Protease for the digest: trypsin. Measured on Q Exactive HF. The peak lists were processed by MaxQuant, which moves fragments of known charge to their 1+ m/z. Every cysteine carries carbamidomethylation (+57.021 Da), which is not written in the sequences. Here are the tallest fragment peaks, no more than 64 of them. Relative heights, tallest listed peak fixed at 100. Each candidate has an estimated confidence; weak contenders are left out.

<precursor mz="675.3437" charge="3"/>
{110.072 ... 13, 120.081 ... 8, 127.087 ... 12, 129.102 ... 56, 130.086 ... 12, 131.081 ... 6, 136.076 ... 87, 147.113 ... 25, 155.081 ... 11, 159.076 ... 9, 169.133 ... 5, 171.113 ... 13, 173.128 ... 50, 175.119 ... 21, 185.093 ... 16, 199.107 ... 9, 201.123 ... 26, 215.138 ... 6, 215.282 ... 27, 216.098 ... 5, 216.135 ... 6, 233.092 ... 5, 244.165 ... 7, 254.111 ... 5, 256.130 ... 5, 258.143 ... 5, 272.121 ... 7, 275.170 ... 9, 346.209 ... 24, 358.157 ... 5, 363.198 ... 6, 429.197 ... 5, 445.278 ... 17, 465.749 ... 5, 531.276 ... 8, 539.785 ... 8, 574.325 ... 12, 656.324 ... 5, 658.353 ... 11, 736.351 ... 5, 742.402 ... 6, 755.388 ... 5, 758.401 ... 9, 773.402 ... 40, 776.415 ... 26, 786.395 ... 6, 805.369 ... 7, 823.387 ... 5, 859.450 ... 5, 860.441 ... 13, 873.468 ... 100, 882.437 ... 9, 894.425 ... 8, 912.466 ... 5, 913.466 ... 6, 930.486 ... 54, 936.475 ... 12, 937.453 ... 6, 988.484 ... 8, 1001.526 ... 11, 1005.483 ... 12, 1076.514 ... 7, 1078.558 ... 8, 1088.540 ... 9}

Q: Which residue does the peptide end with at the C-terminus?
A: Lysine, written K.

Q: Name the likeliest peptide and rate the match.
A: SLSKDLEYSAGPTTEVAQK (high)

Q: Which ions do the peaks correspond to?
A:
mz,ion
873.468,y(8)
136.076,Y immonium
129.102,y(1)-H2O
930.486,y(9)
173.128,a(2)
773.402,b(7)
201.123,b(2)
776.415,y(7)
147.113,y(1)
346.209,y(3)
445.278,y(4)
171.113,VA internal
127.087,GP-CO internal
574.325,y(5)
1005.483,b(9)-H2O
130.086,y(1)-NH3
936.475,b(8)
1001.526,y(10)
155.081,GP internal
275.170,y(2)
758.401,y(7)-H2O
159.076,SA internal
199.107,PT internal
531.276,b(5)
1076.514,b(10)-H2O
913.466,y(9)-NH3
216.135,SK internal
131.081,SA-CO internal
912.466,y(17) 2+
755.388,b(7)-H2O
256.130,GPT internal
258.143,y(2)-NH3
429.197,PTTE internal
216.098,SAG internal
465.749,y(9) 2+

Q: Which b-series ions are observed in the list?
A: b2, b5, b7 and b8.

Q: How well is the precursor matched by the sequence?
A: Theory gives m/z 675.3443; the error is then -0.8 ppm.